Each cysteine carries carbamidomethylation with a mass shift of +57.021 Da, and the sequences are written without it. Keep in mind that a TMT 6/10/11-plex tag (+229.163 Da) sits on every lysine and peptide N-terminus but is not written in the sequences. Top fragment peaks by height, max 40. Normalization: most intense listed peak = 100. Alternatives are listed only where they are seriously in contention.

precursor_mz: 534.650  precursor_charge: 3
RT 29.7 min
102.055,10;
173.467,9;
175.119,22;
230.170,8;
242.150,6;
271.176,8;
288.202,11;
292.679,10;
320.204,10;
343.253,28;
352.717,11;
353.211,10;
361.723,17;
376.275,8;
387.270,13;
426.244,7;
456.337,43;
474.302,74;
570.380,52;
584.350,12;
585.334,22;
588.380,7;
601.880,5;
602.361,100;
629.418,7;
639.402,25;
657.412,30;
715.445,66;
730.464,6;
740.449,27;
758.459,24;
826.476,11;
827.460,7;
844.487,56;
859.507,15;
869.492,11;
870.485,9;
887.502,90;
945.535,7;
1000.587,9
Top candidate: LINSTEIQSVLR (0.99)
Calculated mass: 1600.9351 Da
Explained intensity: 90%
Species: Chaetomium thermophilum
Precursor neutral mass: 1600.928 Da
Residues the ladder does not order: none
Annotated peaks: {"Imm-E": 102.055, "y1": 175.119, "tag ion": 230.170, "internal IQ": 242.150, "y2-NH3": 271.176, "y2": 288.202, "y5-H2O 2+": 292.679, "b1": 343.253, "y3": 387.270, "b2": 456.337, "y4": 474.302, "b3": 570.380, "y5-H2O": 584.350, "y5-NH3": 585.334, "y5": 602.361, "a4": 629.418, "b4-H2O": 639.402, "b4": 657.412, "y6": 715.445, "a5": 730.464, "b5-H2O": 740.449, "b5": 758.459, "y7-H2O": 826.476, "y7-NH3": 827.460, "y7": 844.487, "a6": 859.507, "b6-H2O": 869.492, "b6": 887.502, "y8": 945.535, "b7": 1000.587}

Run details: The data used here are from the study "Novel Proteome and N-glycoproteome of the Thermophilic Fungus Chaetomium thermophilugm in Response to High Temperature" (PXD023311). Species of origin: Thermochaetoides thermophila. The peptides result from digestion with trypsin. Measured on Q Exactive Plus (HCD).